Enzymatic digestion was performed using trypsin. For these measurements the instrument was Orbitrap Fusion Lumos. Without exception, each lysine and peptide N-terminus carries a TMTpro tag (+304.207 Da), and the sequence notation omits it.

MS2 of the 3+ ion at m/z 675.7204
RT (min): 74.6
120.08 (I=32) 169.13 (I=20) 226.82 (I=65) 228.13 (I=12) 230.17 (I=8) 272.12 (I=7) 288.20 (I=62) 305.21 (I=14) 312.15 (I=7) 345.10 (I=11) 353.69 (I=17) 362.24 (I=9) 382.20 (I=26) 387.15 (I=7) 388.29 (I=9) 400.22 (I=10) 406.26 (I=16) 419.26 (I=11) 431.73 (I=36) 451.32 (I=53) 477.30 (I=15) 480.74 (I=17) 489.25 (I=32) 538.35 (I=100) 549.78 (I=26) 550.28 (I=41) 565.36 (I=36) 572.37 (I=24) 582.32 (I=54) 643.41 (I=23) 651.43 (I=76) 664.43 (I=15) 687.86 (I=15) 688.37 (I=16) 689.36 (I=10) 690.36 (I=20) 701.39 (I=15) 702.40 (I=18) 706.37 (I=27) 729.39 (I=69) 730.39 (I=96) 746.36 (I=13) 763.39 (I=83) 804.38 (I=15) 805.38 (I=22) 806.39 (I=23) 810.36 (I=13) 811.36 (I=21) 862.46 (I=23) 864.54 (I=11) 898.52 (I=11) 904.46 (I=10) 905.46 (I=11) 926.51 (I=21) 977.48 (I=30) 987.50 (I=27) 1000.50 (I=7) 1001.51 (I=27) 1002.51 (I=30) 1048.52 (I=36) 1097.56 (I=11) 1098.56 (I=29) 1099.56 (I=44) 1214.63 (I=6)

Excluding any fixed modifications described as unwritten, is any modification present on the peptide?
None to report.

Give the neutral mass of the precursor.
2024.139 Da, from (m/z − 1.00728) × 3.

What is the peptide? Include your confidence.
1. TANDGVDALNVLSK | 99%

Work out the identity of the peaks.
272.12: int(DGV); 305.21: cleaved tag; 387.15: int(DGVD); 406.26: b1+; 451.32: y1+; 477.30: b2+; 538.35: y2+; 651.43: y3+; 706.37: b4+; 746.36: b5-NH3+; 763.39: b5+; 862.46: b6+; 864.54: y5+; 977.48: b7+; 1048.52: b8+
Likely interfering peptide: GGYFPVPPVDSAQDIR (3+), giving 288.20: y2+; 419.26: b2+; 582.32: b3+; 689.36: y6+; 729.39: b4+; 804.38: y7+; 1000.50: y9+; 1097.56: y10+